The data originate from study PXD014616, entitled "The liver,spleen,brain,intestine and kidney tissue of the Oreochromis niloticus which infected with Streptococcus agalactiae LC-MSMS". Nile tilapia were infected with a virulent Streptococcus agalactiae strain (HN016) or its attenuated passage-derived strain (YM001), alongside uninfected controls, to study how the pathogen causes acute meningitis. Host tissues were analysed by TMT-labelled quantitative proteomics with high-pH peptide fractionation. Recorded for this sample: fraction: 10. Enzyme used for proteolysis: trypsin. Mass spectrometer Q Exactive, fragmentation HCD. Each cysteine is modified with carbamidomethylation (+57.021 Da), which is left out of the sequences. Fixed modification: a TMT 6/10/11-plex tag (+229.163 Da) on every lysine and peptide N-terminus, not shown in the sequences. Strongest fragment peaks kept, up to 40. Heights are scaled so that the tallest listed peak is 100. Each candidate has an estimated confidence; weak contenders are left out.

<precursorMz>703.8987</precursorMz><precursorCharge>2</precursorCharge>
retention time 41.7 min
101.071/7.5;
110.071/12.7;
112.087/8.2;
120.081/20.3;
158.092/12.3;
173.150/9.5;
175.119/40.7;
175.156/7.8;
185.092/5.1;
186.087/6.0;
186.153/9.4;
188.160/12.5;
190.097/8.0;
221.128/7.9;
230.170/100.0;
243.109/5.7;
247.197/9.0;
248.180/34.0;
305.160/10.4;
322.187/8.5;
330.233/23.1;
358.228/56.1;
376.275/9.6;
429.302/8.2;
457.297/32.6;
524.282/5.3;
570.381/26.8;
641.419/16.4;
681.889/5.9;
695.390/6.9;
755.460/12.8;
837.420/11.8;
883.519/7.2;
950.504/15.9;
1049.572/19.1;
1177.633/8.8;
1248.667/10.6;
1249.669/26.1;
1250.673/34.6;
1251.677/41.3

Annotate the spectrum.
230.170 = cleaved tag, 358.228 = b1, 175.119 = y1, 457.297 = b2, 570.381 = b3, 330.233 = a1, 120.081 = imm F, 1049.572 = y9, 641.419 = b4, 950.504 = y8, 755.460 = b5, 158.092 = y1-NH3, 837.420 = y7, 305.160 = y2-NH3, 322.187 = y2, 112.087 = imm R-NH3, 429.302 = a2, 101.071 = imm Q, 883.519 = b6, 695.390 = prec-NH3++, 186.087 = int(AN), 243.109 = int(NQ), 524.282 = y4

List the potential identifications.
QVLANQTTFR, near certain, 99%

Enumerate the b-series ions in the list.
b1, b2, b3, b4, b5 and b6.

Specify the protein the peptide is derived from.
Protein-glutamine gamma-glutamyltransferase K (TGM1, A0A669CDL6), residues 677 to 686.

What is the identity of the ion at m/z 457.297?
The signal at m/z 457.297 is annotated b2: the first 2 residues (QV), charge 1+.